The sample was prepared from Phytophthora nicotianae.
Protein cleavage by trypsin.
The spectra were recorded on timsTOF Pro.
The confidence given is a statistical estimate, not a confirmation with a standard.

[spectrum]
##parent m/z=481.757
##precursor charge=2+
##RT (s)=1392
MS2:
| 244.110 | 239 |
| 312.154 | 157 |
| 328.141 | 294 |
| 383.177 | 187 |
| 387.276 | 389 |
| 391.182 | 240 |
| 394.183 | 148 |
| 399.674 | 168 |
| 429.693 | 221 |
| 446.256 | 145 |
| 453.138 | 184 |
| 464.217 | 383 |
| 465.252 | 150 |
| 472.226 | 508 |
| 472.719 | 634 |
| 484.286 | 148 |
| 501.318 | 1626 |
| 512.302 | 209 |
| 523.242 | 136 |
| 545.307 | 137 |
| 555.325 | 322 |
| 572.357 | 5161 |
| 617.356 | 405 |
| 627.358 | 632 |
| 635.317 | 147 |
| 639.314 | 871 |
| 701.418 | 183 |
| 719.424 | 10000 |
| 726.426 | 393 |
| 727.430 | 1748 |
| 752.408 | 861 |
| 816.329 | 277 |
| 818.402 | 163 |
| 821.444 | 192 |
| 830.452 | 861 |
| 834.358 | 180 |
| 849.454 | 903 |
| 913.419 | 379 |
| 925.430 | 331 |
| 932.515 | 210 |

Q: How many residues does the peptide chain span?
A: 8 residues.

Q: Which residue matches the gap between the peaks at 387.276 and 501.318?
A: Gap of 114.042 observed, consistent with residue mass 114.043 for asparagine (N).

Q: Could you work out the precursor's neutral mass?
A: A neutral mass of 961.499 Da follows from (m/z − 1.00728) × 2.

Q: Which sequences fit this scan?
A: {"DQFANLVR": "secure"}

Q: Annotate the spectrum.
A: y3+ (387.28); y4-NH3+ (484.29); y4+ (501.32); y5-NH3+ (555.33); y5+ (572.36); y6+ (719.42); y7-NH3+ (830.45)